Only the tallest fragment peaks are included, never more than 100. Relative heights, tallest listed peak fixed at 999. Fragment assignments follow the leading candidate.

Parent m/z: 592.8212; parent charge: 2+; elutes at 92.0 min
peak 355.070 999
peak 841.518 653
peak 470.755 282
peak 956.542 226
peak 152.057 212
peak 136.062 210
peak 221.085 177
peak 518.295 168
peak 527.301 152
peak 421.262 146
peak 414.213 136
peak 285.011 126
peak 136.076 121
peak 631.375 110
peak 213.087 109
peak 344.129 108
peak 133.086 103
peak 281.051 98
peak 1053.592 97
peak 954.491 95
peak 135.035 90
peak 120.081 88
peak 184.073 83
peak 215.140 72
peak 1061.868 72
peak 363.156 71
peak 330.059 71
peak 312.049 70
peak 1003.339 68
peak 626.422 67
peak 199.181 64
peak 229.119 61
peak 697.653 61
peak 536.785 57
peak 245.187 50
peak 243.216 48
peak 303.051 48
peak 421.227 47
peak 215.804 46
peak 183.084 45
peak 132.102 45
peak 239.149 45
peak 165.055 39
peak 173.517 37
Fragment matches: 841.52 y7 | 956.54 y8 | 518.30 y4 | 527.30 y9^2 | 421.26 y7^2 | 631.38 y5 | 344.13 b3 | 1053.59 y9 | 132.10 y1
Proposed peptides:
  MPDPLLTREL [99%]
Modifications: none
Explained intensity: 30%
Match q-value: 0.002
Taxon: Homo sapiens
Precursor neutral mass: 1183.628 Da
Residues the ladder does not order: P4-L5, T7-E9

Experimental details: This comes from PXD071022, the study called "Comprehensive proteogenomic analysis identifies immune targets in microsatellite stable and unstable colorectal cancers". The material is from Homo sapiens. Sample conditions: material: primary tumor tissue (rectum); clinical group: rectum adenocarcinoma; extract: HLA class I peptides (W6/32 immunoprecipitation). Sample preparation did not include digestion with a protease. Measurements were performed with Orbitrap Ascend as the instrument.